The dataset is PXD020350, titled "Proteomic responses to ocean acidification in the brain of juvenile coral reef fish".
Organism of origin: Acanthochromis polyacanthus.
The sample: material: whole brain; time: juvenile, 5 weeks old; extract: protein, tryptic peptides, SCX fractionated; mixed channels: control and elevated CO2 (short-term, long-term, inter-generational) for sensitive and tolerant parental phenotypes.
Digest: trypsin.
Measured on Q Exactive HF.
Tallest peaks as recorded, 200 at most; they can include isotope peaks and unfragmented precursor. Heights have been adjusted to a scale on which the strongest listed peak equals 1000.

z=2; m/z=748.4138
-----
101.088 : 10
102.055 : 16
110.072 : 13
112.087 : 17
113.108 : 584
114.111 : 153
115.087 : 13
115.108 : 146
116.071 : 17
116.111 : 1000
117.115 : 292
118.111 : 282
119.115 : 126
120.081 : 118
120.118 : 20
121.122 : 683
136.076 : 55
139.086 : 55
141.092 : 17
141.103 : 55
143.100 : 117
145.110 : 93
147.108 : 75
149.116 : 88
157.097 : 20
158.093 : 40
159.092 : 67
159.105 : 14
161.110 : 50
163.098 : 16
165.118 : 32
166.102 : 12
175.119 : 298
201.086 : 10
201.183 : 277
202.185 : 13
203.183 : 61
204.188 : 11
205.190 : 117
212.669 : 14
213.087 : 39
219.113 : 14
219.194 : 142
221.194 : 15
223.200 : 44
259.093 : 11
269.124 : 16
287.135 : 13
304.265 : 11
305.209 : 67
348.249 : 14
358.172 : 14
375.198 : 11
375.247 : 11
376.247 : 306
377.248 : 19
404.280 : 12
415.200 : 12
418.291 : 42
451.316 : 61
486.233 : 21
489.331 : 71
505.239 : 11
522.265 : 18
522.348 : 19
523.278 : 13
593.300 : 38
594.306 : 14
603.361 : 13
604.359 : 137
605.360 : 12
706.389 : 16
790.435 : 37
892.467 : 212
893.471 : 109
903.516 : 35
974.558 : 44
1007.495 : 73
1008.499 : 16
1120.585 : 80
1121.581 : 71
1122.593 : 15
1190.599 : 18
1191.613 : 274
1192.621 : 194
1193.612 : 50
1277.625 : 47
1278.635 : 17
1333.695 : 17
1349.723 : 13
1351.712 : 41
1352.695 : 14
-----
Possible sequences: {"(itraq8)-AIDWLAFAER": "confident"}
Modifications: an iTRAQ 8-plex tag on the N-terminus
Elemental formula: C63[13C]7H106N17[15N]O18
Calculated mass: 1494.8138 Da
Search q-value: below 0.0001
Protein match: ATP synthase subunit d, mitochondrial (A0A3Q1G8K0)
Residues: 10-19
Measured neutral mass: 1494.813 Da
Fragment matches: Imm-E at 102.06, Imm-R-NH3 at 112.09, reporter at 113.11, reporter at 114.11, reporter at 115.11, reporter at 116.11, reporter at 117.12, reporter at 118.11, reporter at 119.12, reporter at 120.12, reporter at 121.12, y1-NH3 at 158.09, Imm-W at 159.09, y1 at 175.12, AE internal at 201.09, AF internal at 219.11, y2-NH3 at 287.14, intact tag at 305.21, a1 at 348.25, y3-NH3 at 358.17, y3 at 375.20, b1 at 376.25, b1+i at 377.25, DWLA internal at 486.23, b2 at 489.33, y4-NH3 at 505.24, y4 at 522.27, y5 at 593.30, y5+i at 594.31, b3 at 604.36, b3+i at 605.36, y6 at 706.39, b4 at 790.44, y7 at 892.47, y7+i at 893.47, b5 at 903.52, b6 at 974.56, y8 at 1007.50, y8+i at 1008.50, y9 at 1120.59, y9+i at 1121.58, y9+2i at 1122.59